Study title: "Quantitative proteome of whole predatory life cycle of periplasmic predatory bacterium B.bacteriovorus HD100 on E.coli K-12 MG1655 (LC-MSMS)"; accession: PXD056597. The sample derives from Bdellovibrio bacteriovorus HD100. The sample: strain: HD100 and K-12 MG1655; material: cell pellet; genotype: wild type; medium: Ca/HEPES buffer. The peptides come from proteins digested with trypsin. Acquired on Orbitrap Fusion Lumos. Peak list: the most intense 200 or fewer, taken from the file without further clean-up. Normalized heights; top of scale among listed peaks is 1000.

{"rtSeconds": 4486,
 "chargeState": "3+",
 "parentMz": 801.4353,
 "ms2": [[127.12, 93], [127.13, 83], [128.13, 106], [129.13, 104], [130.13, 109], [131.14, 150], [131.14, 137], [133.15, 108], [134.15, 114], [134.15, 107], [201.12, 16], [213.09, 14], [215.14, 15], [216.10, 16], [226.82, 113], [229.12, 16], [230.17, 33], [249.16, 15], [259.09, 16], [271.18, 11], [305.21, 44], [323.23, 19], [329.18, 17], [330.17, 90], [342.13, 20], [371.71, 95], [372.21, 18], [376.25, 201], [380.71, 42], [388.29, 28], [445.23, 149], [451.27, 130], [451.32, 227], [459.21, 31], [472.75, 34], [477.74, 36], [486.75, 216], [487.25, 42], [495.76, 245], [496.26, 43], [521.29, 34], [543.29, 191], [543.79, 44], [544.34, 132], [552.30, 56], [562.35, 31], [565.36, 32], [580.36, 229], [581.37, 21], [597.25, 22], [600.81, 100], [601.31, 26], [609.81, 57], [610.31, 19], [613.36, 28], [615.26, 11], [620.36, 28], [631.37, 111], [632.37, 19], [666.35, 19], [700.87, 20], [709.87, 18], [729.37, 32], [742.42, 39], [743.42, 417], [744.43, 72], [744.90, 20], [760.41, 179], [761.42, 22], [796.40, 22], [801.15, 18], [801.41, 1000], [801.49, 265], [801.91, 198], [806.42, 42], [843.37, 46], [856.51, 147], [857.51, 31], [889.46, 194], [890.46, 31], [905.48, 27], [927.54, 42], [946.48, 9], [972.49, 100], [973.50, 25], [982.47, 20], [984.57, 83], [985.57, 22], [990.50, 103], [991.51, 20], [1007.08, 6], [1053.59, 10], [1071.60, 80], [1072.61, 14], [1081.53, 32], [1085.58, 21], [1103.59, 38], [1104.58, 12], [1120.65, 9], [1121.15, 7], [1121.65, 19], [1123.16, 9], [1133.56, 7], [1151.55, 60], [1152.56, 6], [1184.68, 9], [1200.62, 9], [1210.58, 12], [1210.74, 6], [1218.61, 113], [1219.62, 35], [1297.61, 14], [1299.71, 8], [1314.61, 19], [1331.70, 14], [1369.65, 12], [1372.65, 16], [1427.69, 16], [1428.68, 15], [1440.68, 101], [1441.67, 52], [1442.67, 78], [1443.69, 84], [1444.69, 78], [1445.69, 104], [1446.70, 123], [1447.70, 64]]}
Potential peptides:
- [TMTpro]-APASEETLDLSGAIYEK[TMTpro] (0.99)
PTMs: a TMTpro tag on the N-terminus and a TMTpro tag on K17 | Elemental formula: C94[13C]14H174N20[15N]4O36 | Intensity explained: 48% | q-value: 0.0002 | From protein: Outer membrane lipoprotein BamD-like domain-containing protein (Bd2102, Q6MLB2) | Order not fixed by the main ion series: P2-A3
Assigned peaks: [(127.12, "reporter ion"), (127.13, "reporter ion"), (128.13, "reporter ion"), (129.13, "reporter ion"), (130.13, "reporter ion"), (131.14, "reporter ion"), (131.14, "reporter ion"), (133.15, "reporter ion"), (134.15, "reporter ion"), (134.15, "reporter ion"), (201.12, "internal LS"), (215.14, "internal TL"), (216.10, "internal SGA"), (229.12, "internal LD"), (259.09, "internal EE"), (305.21, "whole tag"), (329.18, "internal LSGA"), (330.17, "internal TLD"), (376.25, "b1"), (451.32, "y1"), (459.21, "internal ETLD"), (544.34, "b3"), (562.35, "y2-18"), (580.36, "y2"), (581.37, "y2 13C"), (613.36, "b4-18"), (615.26, "internal PASEET"), (631.37, "b4"), (632.37, "b4 13C"), (743.42, "y3"), (744.43, "y3 13C"), (760.41, "b5"), (761.42, "b5 13C"), (856.51, "y4"), (857.51, "y4 13C"), (889.46, "b6"), (890.46, "b6 13C"), (927.54, "y5"), (972.49, "b7-18"), (973.50, "b7-18 13C"), (984.57, "y6"), (985.57, "y6 13C"), (990.50, "b7"), (991.51, "b7 13C"), (1053.59, "y7-18"), (1071.60, "y7"), (1072.61, "y7 13C"), (1085.58, "b8-18"), (1103.59, "b8"), (1104.58, "b8 13C"), (1184.68, "y8"), (1218.61, "b9"), (1219.62, "b9 13C"), (1299.71, "y9"), (1331.70, "b10")]